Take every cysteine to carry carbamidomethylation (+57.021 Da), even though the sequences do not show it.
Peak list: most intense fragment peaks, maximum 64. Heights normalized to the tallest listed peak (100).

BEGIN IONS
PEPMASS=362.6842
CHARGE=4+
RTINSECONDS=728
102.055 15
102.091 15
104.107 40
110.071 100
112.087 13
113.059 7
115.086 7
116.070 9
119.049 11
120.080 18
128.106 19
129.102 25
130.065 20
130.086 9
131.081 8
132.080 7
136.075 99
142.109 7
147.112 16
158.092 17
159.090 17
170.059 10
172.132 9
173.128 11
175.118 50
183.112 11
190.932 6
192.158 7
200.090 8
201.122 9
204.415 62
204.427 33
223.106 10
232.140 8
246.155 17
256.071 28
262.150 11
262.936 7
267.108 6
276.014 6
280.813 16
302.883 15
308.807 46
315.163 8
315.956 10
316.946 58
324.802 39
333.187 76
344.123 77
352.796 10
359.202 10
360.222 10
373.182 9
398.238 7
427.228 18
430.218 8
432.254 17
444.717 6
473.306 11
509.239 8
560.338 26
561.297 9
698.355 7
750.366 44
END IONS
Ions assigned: 110.071 imm(H) | 333.187 y3 | 175.118 y1 | 750.366 b5 | 128.106 a1 | 427.228 b3 | 158.092 y1-NH3 | 246.155 y2 | 159.090 imm(W) | 432.254 y4 | 102.055 imm(E) | 112.087 imm(R-NH3) | 561.297 y5 | 698.355 y6
Hits:
1. [+42.0106]-LRDWHHEVSAR (fairly high, 85%)
Modifications: acetylation on the N-terminus
Elemental formula: C63H94N22O18
Precursor mass error: -2.7 ppm
Bond coverage: 7 of 10
Residues the ladder does not order: L1-D3, W4-H5

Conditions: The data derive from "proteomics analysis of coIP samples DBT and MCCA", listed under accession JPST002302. Organism(s): Mus musculus. Experimental condition: treatment: anti-DBT antibody pull-down. Proteolysis: trypsin. Instrument = Q Exactive; fragmentation = HCD.